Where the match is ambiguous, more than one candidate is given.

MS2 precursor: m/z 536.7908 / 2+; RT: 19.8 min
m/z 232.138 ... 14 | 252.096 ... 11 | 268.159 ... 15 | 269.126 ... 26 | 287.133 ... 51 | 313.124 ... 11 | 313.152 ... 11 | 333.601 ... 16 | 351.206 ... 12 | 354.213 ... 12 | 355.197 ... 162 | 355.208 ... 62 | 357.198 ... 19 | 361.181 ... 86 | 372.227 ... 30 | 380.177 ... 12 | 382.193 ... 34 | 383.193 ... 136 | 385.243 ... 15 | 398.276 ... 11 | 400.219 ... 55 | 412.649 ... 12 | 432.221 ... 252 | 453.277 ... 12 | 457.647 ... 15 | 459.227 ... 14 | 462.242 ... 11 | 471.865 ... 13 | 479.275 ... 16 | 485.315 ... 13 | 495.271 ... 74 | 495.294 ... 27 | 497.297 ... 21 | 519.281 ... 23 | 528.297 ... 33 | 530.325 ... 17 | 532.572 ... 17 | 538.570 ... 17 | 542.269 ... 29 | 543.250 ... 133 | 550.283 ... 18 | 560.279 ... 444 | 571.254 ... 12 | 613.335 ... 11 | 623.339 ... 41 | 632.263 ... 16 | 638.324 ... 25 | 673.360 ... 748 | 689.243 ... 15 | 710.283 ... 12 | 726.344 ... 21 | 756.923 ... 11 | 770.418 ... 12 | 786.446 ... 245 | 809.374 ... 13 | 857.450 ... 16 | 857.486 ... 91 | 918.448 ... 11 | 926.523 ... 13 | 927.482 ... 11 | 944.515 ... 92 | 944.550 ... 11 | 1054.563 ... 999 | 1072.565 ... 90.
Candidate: QSAILQAEGR
P(correct): 99%
Close rivals: none close
Elemental formula: C44H77N15O16
Error: -0.2 ppm
Share of listed intensity explained: 55%
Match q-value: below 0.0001
Neutral mass: 1071.567 Da
Order taken from the database: G9-R10
Matched peaks:
673.360  y6
560.279  y5
432.221  y4
786.446  y7
383.193  b4-NH3
543.250  y5-NH3
944.515  y9
857.486  y8
361.181  y3
400.219  b4
287.133  b3
372.227  a4
542.269  y5-H2O
495.294  b5-H2O
269.126  b3-H2O
385.243  int. SAIL
232.138  y2
927.482  y9-NH3

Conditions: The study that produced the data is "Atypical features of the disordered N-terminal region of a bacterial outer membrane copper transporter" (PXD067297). The sample originates from Caulobacter vibrioides NA1000. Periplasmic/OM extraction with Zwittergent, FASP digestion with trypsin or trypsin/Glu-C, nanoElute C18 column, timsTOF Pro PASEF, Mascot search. Recorded for this sample: strain: NA1000; medium: PYE. The peptides come from proteins digested with trypsin. The peptides were measured on timsTOF Pro.